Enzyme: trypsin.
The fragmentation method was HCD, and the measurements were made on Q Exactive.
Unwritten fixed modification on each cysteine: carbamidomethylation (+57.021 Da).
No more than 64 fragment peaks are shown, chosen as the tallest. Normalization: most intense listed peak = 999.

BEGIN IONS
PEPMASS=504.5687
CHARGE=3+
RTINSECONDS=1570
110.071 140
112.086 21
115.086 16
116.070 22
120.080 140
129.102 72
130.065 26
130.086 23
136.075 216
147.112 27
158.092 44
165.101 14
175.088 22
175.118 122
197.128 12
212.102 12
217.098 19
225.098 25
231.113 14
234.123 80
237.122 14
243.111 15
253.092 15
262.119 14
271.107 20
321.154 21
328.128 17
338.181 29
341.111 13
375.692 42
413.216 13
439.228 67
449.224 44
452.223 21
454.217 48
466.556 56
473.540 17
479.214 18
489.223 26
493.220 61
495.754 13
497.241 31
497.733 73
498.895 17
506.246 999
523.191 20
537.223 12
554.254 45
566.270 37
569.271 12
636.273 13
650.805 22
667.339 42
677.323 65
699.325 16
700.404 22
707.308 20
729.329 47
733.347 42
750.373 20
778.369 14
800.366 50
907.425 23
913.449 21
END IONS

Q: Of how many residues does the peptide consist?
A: Peptide length = 12 residues.

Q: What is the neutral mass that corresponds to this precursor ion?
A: Neutral mass = 3 × (m/z − 1.00728) = 1510.684 Da.

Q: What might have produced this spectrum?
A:
1. NPYSHLAYNNYR (99%)

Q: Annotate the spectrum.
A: 175.118 = y1, 338.181 = y2, 452.223 = y3, 566.270 = y4, 729.329 = y5, 800.366 = y6, 913.449 = y7, 569.271 = y9++, 650.805 = y10++, 699.325 = y11++, 466.556 = y11+++, 212.102 = b2, 158.092 = y1-NH3, 321.154 = y2-NH3, 498.895 = p-NH3+++, 110.071 = Imm-H, 112.086 = Imm-R-NH3, 136.075 = Imm-Y